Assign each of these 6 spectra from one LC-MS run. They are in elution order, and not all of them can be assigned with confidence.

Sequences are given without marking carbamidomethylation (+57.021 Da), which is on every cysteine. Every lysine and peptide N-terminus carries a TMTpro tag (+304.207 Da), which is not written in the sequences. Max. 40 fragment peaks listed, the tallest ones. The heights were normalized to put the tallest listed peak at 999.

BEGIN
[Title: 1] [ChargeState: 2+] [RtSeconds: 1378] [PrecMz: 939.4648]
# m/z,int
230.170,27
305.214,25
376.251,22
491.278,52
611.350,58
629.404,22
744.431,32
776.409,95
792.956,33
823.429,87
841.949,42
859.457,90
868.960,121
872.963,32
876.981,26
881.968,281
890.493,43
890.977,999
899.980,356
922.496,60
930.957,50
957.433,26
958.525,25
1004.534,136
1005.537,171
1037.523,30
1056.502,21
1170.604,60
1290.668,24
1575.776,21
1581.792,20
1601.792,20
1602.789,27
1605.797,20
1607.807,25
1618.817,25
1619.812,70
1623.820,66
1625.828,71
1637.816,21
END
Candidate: ADTTT(+79.97)PTTSAITASR - 0.65; or ADT(+79.97)TTPTTSAITASR - 0.15; or ADTT(+79.97)TPTTSAITASR - 0.10
The site of the modification is ambiguous.
Peak identities, taking the likeliest candidate: 1005.54 = y(10) iso1 | 1004.53 = y(10) | 776.41 = b(5)-H3PO4 | 491.28 = b(2) | 930.96 = parent-NH3 2+ | 305.21 = whole tag | 376.25 = b(1) | 1605.80 = b(14)-H3PO4

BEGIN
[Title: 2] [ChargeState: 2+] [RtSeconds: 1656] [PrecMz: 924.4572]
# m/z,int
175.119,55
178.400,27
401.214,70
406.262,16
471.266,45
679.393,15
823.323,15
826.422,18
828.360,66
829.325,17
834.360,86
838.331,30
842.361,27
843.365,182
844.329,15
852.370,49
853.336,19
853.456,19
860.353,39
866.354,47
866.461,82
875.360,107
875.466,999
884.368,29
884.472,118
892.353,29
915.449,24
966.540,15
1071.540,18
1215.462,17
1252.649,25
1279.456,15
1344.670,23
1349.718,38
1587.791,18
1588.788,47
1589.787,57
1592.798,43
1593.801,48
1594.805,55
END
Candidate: TSSVSSISQVS(+79.97)PER - 0.75; or TSSVSSIS(+79.97)QVSPER - 0.15
The site of the modification is ambiguous.
Peak identities, taking the likeliest candidate: 875.47 = parent-H3PO4 2+ | 401.21 = y(3) | 175.12 = y(1) | 1349.72 = b(11)-H3PO4 | 915.45 = parent-H2O 2+ | 1344.67 = y(13)-H3PO4 | 853.46 = b(6) | 1071.54 = y(10)-H3PO4 | 406.26 = b(1) | 966.54 = b(7) | 679.39 = b(4)

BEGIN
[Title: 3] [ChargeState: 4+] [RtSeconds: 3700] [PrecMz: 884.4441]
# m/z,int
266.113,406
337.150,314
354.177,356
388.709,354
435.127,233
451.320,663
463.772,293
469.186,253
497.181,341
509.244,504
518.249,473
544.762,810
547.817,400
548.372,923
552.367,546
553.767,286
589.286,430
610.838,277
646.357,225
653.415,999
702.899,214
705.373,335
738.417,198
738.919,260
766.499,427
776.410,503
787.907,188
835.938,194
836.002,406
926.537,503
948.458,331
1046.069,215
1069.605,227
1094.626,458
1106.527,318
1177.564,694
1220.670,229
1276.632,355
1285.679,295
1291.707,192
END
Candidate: VDEGAGDSAAVASGGAQTLALAGS(+79.97)PAPSGHPK - 0.90
Peak identities: 548.37 = y(2) | 1177.56 = b(10) | 451.32 = y(1) | 776.41 = b(5) | 926.54 = y(6) | 1094.63 = y(8) | 547.82 = y(8) 2+ | 1276.63 = b(11) | 705.37 = b(4) | 948.46 = b(7) | 1106.53 = b(9) | 463.77 = y(6) 2+ | 610.84 = y(10)-H3PO4 2+ | 738.92 = y(13)-H3PO4 2+ iso1 | 1220.67 = y(10)-H3PO4 | 646.36 = y(11)-H3PO4 2+ | 702.90 = y(12)-H3PO4 2+ | 738.42 = y(13)-H3PO4 2+ | 1291.71 = y(11)-H3PO4

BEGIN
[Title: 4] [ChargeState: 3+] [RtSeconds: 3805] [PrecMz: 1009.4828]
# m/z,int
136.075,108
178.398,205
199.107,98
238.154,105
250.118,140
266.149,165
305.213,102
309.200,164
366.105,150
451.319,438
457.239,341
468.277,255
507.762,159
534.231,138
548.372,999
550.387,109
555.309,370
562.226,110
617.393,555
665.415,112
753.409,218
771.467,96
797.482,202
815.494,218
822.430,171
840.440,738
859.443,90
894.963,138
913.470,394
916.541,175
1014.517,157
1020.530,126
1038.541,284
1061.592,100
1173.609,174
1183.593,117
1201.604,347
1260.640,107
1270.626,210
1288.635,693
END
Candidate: YSPTSPTYSPTS(+79.97)PVYTPTS(+79.97)PK - 0.85; or YSPTSPTYSPT(+79.97)SPVYTPTS(+79.97)PK - 0.05
The site of the modification is ambiguous.
Peak identities, taking the likeliest candidate: 548.37 = y(2) | 840.44 = b(5) | 1288.64 = b(9) | 617.39 = y(3)-H3PO4 | 451.32 = y(1) | 913.47 = y(5) | 555.31 = b(2) | 1201.60 = b(8) | 457.24 = y(5) 2+ | 1038.54 = b(7) | 468.28 = b(1) | 753.41 = b(4) | 815.49 = y(5)-H3PO4 | 1270.63 = b(9)-H2O | 916.54 = y(6)-H3PO4 | 1173.61 = a(8) | 822.43 = b(5)-H2O | 309.20 = y(3)-H3PO4 2+ | 507.76 = y(6) 2+ | 1014.52 = y(6) | 366.11 = internal-PTS(+79.97) | 1020.53 = b(7)-H2O | 1183.59 = b(8)-H2O | 562.23 = internal-PTS(+79.97)PV | 136.08 = imm(Y) | 1260.64 = a(9) | 305.21 = whole tag | 199.11 = internal-PT

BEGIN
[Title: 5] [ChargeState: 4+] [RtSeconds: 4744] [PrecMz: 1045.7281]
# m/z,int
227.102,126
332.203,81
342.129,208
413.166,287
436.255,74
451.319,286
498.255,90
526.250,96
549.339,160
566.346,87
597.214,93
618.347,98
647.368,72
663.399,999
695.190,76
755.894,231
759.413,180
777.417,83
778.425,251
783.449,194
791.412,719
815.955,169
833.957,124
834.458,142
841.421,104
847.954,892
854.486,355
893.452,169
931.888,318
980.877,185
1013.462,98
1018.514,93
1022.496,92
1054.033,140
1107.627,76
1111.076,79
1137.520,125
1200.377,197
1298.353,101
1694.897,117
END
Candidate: MLPHAPGVQM(+15.99)QAIPEDAIPEES(+79.97)GDEDEDDPDK - 0.99
Peak identities: 663.40 = y(3) | 847.95 = b(13) 2+ | 791.41 = b(12) 2+ | 854.49 = b(5) | 931.89 = y(14)-H3PO4 2+ | 413.17 = internal-PEDA | 451.32 = y(1) | 778.43 = y(4) | 755.89 = b(11) 2+ | 342.13 = internal-PED | 783.45 = b(4) | 980.88 = y(14) 2+ | 893.45 = y(5) | 549.34 = b(2) | 1054.03 = b(17) 2+ | 227.10 = internal-PE | 1137.52 = y(7) | 1694.90 = b(13) | 618.35 = b(9) 2+ | 526.25 = internal-PEDAI | 1018.51 = b(16) 2+ | 1022.50 = y(6) | 566.35 = y(2) | 332.20 = y(3) 2+ | 695.19 = internal-PEES(+79.97)GD | 1107.63 = b(8) | 436.26 = b(1)

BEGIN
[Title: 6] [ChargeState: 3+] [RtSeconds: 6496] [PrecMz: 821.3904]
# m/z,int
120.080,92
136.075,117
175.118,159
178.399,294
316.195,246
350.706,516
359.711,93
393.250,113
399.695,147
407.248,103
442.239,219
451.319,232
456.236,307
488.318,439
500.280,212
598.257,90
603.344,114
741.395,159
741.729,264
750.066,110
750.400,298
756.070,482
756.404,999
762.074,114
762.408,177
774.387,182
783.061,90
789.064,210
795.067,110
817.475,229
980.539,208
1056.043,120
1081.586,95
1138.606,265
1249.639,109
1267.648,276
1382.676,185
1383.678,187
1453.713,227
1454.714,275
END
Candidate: RTS(+79.97)S(+79.97)IADEGTYTLDSILR - 0.75; or RT(+79.97)SS(+79.97)IADEGTYTLDSILR - 0.20
The site of the modification is ambiguous.
Peak identities, taking the likeliest candidate: 488.32 = y(4) | 456.24 = b(5)-H3PO4 2+ | 1267.65 = y(11) | 1454.71 = y(13) iso1 | 1138.61 = y(10) | 316.20 = b(3)-H3PO4 2+ | 817.48 = y(7) | 1453.71 = y(13) | 980.54 = y(8) | 1383.68 = y(12) iso1 | 1382.68 = y(12) | 175.12 = y(1) | 399.70 = b(4)-H3PO4 2+ | 136.08 = imm(Y) | 603.34 = y(5) | 1249.64 = y(11)-H2O | 1081.59 = y(9) | 598.26 = b(7) 2+

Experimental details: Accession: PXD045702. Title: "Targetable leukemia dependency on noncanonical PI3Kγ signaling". Source organism: Homo sapiens. Recorded for this sample: extract: phosphopeptide enrichment (Fe-NTA). Peptides were produced with trypsin as the protease. MS instrument: Orbitrap Fusion Lumos | fragmentation: HCD.